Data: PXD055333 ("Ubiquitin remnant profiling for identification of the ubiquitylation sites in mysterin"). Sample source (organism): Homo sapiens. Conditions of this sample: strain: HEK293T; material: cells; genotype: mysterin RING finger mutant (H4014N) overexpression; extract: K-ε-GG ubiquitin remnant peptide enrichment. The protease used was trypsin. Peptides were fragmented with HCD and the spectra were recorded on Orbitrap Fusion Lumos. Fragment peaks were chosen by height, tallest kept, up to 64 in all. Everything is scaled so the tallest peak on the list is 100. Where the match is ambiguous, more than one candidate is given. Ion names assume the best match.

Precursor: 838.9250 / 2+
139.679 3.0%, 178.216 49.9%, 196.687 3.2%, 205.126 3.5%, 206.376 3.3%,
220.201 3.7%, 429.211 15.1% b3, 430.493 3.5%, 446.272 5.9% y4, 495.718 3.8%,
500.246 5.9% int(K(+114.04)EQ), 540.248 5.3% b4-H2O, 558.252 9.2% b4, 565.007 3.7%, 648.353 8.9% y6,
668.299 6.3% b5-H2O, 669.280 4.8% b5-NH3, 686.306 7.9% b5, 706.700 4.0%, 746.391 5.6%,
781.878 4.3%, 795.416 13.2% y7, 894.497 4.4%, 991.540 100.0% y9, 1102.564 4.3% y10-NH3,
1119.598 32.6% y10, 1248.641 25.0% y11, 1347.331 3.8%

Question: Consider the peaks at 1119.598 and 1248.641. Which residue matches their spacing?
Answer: It works out to 129.043, which fits glutamate (E) (residue mass 129.043).

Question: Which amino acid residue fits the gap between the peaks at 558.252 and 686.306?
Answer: With a residue mass of 128.059, glutamine (Q) matches the gap of 128.054.

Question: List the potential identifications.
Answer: GEK(+114.04)EQPVFAMTGLR (high)

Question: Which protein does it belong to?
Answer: Acylglycerol kinase, mitochondrial (AGK, Q53H12), residues 197 to 210.

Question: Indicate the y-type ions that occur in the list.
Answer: y4, y6, y7, y9, y10 and y11.

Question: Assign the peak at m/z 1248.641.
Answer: The m/z 1248.641 peak is y11, meaning the last 11 residues (EQPVFAMTGLR), charge 1+.